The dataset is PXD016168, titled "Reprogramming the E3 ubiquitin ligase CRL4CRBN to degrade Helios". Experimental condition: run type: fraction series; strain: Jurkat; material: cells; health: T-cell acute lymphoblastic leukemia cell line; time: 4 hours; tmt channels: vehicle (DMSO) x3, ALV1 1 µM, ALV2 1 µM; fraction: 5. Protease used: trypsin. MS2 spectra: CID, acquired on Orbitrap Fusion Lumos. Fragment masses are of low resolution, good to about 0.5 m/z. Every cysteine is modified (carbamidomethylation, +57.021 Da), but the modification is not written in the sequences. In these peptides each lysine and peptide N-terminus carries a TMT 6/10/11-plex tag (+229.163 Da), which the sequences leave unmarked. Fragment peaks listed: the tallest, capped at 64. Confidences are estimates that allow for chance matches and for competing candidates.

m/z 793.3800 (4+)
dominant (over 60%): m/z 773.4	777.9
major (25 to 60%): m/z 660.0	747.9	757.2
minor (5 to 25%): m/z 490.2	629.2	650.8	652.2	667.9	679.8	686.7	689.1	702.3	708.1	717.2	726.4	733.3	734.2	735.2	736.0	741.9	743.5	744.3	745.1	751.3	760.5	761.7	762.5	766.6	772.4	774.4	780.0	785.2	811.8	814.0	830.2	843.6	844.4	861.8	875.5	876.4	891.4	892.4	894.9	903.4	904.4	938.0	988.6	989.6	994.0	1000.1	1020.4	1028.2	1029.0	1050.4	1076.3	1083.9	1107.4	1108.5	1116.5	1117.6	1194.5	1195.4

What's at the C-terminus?
Arginine [R].

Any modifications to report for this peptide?
Yes, report oxidation on M10.

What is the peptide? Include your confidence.
LTQGMDIQWM(+15.99)HVPGHSGFIGNEEADR - 98%

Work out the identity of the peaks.
y4 490.2, b4 629.2, b15+++ 660.0, y6 733.3, y14++ 743.5, b5 760.5, y7-H2O 772.4, y7-NH3 773.4, y7-NH3 M+1 774.4, b12++ 843.6, b6 875.5, b6 M+1 876.4, y8 903.4, y8 M+1 904.4, b7 988.6, y18++ 1028.2, y9 1050.4, y10 1107.4, y10 M+1 1108.5, b8 1116.5, y11 1194.5, y11 M+1 1195.4